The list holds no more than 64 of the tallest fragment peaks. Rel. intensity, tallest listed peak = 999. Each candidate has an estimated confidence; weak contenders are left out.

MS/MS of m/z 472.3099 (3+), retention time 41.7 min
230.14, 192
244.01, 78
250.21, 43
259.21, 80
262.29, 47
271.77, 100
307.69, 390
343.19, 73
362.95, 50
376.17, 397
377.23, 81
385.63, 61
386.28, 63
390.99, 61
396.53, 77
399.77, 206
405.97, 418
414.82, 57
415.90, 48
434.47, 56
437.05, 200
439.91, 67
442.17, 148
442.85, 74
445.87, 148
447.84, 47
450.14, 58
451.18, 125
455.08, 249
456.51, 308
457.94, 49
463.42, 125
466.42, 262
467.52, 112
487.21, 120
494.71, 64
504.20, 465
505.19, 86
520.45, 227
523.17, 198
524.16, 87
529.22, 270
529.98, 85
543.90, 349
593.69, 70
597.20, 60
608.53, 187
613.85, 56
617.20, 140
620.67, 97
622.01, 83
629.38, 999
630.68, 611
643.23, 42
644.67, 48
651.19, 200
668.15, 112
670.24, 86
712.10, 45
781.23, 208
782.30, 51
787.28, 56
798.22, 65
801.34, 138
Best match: (+229.16)-IRDALIQK(+229.16) 98%
Monoisotopic mass: 1413.9073 Da | Precursor error: +0.4 ppm | Share of listed intensity explained: 29% | Cleavages seen: 4 of 7 | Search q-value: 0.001 | Source protein: Protein IMPACT (Impact, O55091) | Observed mass: 1413.908 Da | Order taken from the database: I1-D3, A4-L5
Fragment matches: b3^2+ (307.69), y1 (376.17), y1 isotope (377.23), b5^2+ (399.77), b6^2+ (456.51), prec-H2O^3+ (466.42), y2-NH3 (487.21), y2 (504.20), y2 isotope (505.19), b7^2+ (520.45), b3-NH3 (597.20), y3 (617.20), y5 (801.34)

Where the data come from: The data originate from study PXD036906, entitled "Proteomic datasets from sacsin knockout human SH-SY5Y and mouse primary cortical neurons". The sample analysed here came from Mus musculus. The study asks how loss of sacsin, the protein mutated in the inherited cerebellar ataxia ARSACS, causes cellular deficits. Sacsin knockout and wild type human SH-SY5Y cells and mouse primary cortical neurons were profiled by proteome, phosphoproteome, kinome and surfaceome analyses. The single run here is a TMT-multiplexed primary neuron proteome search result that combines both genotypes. Digestion of the proteins employed trypsin. Dissociation method: CID. Expect fragment mass errors of up to 0.5 m/z.